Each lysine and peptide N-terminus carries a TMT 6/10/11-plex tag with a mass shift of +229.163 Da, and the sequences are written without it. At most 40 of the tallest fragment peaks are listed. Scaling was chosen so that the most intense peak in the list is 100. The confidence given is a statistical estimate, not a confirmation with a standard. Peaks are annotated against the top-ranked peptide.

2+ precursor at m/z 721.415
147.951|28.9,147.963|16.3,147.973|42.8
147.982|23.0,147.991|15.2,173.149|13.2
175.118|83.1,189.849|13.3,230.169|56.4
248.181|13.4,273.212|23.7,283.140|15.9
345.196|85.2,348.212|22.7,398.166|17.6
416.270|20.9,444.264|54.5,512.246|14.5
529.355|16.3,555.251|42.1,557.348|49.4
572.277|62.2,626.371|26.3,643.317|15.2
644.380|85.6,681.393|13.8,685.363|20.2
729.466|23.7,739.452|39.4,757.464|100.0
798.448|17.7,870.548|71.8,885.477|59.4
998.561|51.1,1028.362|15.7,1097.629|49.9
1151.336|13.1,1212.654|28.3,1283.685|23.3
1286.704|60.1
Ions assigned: 175.118 [y1], 572.277 [y5], 685.363 [y6], 798.448 [y7], 885.477 [y8], 998.561 [y9], 1097.629 [y10], 345.196 [b1], 444.264 [b2], 557.348 [b3], 644.380 [b4], 757.464 [b5], 870.548 [b6], 555.251 [y5-NH3], 626.371 [b4-H2O], 739.452 [b5-H2O], 416.270 [a2], 529.355 [a3], 729.466 [a5], 283.140 [int. PGQ], 398.166 [int. PGQD], 230.169 [cleaved tag]
Candidate peptides: {"DVLSLLPGQDR": "very strong"}
Mods: only the fixed ones
Monoisotopic mass: 1440.8139 Da
Backbone bonds with an ion: 7 of 10
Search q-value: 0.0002
Residues the ladder does not order: P7-D10

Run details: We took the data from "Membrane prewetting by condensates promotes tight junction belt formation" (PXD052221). The sample derives from Canis lupus familiaris. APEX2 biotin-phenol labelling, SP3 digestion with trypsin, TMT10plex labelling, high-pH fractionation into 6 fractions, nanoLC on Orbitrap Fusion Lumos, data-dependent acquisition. Recorded for this sample: strain: MDCK-II. The proteins underwent trypsin digestion. The instrument was Orbitrap Fusion Lumos.